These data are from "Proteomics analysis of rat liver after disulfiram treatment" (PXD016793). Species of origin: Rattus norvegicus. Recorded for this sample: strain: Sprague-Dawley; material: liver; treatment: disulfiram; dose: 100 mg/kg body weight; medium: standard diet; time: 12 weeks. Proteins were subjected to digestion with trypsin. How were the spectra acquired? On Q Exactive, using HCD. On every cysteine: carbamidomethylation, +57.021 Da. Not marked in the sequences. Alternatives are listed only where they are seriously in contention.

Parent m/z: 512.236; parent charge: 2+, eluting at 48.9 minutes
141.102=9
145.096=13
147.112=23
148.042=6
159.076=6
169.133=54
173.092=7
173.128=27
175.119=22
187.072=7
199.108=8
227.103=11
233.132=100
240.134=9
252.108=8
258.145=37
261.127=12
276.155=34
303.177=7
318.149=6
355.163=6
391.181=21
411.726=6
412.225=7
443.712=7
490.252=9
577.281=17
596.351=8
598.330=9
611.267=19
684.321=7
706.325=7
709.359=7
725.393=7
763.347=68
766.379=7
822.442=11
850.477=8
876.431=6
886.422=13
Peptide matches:
1) M(+15.99)IGESVDEK [99%]
Modified residues: oxidation on M1
Calculated monoisotopic mass: 1022.4590 Da
Matched intensity: 55%
Bond coverage: 8 of 8
Protein: Carbamoyl-phosphate synthase [ammonia], mitochondrial (Cps1, P07756)
Measured neutral mass: 1022.457 Da
Fragment matches: 147.112 -> y1, 276.155 -> y2, 391.181 -> y3, 490.252 -> y4, 577.281 -> y5, 706.325 -> y6, 763.347 -> y7, 876.431 -> y8, 261.127 -> b2, 318.149 -> b3, 258.145 -> y2-H2O, 684.321 -> b7-CH4SO, 233.132 -> a2, 159.076 -> int GE-CO, 187.072 -> int GE